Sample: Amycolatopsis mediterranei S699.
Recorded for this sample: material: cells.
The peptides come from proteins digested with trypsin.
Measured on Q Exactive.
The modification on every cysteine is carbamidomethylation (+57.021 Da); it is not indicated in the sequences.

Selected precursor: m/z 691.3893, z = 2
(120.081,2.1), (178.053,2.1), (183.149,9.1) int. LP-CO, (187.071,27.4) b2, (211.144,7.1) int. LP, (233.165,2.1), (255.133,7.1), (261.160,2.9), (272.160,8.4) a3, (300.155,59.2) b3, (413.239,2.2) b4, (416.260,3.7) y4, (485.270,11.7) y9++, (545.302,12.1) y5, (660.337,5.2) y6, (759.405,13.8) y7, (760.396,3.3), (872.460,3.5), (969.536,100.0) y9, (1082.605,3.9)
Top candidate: DALLPIVDEALGR (99%)
Mods: none; Molecular formula: C61H104N16O20; Monoisotopic mass: 1380.7613 Da; Error: +2.0 ppm; Bond coverage: 7 of 12; Neutral mass: 1380.764 Da; Order not fixed by the main ion series: D1-A2, P5-I6, A10-R13